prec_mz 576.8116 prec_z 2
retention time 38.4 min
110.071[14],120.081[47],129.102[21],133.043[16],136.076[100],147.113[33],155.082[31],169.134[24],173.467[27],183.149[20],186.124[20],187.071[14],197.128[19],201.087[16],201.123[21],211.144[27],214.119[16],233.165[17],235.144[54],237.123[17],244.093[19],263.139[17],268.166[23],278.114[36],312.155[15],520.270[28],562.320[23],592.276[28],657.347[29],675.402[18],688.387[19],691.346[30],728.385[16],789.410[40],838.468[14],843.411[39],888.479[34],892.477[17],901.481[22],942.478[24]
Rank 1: IPVDAPWQAR, 99%
PTMs: none
Monoisotopic mass: 1151.6087 Da
Mass error: -0.1 ppm
Intensity explained: 17%
Bond coverage: 5 of 9
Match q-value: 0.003
Termini: one end was not made by the enzyme
Marked peaks: a2 = 183.149; b2 = 211.144; y9++ = 520.270; y5 = 657.347; y6 = 728.385; y7 = 843.411; y8 = 942.478

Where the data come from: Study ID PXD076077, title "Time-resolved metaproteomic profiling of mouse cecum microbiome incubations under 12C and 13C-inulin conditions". Cecal microbial cells incubated anaerobically at 37 °C in 10-fold diluted Gifu medium with 4 g/l inulin or U-13C-inulin; proteins trypsin-digested; label-free DDA LC-MS/MS on Orbitrap Fusion. Proteins were digested with trypsin. Instrument used: Orbitrap Fusion. Fragmentation used: HCD.